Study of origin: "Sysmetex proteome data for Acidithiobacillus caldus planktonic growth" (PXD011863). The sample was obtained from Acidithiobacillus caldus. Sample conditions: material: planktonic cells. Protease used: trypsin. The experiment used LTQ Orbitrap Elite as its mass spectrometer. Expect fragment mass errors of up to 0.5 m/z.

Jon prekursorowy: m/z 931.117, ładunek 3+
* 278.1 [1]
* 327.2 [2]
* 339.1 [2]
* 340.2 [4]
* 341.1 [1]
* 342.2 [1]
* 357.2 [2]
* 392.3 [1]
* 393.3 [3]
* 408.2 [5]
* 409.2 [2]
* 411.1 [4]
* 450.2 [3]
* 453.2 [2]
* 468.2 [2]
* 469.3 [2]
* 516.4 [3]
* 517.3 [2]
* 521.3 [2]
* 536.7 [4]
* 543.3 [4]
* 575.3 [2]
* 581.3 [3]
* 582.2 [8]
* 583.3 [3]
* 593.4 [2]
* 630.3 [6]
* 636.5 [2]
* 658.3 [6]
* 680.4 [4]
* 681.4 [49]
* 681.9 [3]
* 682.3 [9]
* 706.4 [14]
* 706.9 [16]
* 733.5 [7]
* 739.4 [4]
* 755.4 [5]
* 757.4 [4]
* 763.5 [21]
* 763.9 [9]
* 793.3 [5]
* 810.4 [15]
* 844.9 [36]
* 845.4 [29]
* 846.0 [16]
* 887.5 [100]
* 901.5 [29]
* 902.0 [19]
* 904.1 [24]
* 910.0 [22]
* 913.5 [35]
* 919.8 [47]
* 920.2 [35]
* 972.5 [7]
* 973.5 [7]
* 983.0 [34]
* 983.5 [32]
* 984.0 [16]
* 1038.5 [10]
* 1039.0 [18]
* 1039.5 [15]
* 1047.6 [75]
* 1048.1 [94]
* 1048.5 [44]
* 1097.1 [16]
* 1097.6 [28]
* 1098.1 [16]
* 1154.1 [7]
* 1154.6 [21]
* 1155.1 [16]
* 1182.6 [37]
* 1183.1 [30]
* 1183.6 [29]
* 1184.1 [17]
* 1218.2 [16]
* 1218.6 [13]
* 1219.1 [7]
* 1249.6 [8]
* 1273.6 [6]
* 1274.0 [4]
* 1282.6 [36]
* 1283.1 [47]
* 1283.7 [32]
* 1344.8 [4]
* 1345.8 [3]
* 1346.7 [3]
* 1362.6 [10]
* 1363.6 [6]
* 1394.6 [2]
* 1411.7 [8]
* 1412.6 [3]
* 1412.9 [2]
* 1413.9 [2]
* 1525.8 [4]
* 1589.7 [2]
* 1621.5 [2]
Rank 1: QVEAGNVEYLYNPELATNQHINM[Oxidation]K
Confidence in the match: high, 95%
Formula: C121H187N33O41S
Calculated monoisotopic mass: 2790.3283 Da
Matched intensity: 34%
Cleavages seen: 17 of 23
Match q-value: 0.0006
Neutral mass: 2790.329 Da
Annotated peaks:
340.2 → b_3-NH3
357.2 → b_3
408.2 → y_3
409.2 → y_3 13C
411.1 → b_4-NH3
521.3 → y_4
536.7 → y_9++
581.3 → b_6-H2O
582.2 → b_6-NH3
583.3 → b_6-NH3 13C
593.4 → y_10++
658.3 → y_5
680.4 → b_7-H2O
681.4 → b_7-NH3
681.9 → b_12-H2O++
706.4 → y_12++
739.4 → b_13++
763.5 → y_13++
810.4 → b_8-NH3
844.9 → y_14++
901.5 → y_15++
972.5 → b_9-H2O
983.0 → y_16++
1038.5 → y_17-H2O++
1047.6 → y_17++
1097.1 → y_18++
1154.1 → y_19++
1182.6 → y_20++
1218.2 → y_21++
1282.6 → y_22++
1362.6 → b_12-H2O
1394.6 → y_12-NH3
1411.7 → y_12
1412.6 → y_12 13C
1525.8 → y_13